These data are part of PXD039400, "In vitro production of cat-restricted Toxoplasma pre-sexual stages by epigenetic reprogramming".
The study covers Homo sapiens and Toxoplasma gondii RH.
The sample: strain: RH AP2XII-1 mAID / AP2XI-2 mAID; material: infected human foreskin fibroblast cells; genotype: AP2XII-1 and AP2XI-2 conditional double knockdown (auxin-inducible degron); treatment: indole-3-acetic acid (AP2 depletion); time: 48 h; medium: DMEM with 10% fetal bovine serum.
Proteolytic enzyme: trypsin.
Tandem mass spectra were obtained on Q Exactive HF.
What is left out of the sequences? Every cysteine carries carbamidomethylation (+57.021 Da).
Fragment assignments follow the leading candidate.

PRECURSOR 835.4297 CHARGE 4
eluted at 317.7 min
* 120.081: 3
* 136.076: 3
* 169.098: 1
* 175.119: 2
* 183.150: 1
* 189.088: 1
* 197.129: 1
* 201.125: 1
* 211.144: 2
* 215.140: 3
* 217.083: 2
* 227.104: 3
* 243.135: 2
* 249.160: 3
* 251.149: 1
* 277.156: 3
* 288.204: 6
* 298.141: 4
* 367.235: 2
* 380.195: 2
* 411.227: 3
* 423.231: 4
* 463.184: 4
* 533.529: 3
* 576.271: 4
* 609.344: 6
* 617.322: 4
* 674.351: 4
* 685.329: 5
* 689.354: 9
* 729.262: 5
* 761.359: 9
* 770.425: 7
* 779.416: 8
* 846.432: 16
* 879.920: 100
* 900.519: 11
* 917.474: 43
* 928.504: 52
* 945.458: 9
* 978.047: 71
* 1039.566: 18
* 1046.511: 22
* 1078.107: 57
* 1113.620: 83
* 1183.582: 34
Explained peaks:
Imm-F	120.081
Imm-Y	136.076
int. PA	169.098
y1	175.119
int. LP-CO	183.150
int. TS	189.088
int. SL	201.125
int. LP	211.144
a2	215.140
int. PE	227.104
b2	243.135
int. LH	251.149
y2	288.204
int. PEA	298.141
int. LHE	380.195
int. ELPA	411.227
int. EGFE	463.184
b5	576.271
y6	674.351
b6	689.354
y8	846.432
y16++	879.920
y9	917.474
b10-H2O	1039.566
y10	1046.511
y11	1183.582
ID: LEGFELPASLPEALLPSYDLHEAATSSPDLR (0.90)
Molecular formula: C150H232N36O50
Monoisotopic mass: 3337.6718 Da
Mass error: +5.4 ppm
Backbone bonds with an ion: 11 of 30
Neutral mass: 3337.690 Da
Order taken from the database: L1-E2, G3-E5, P7-L15, P16-L20, A24-T25, S26-D29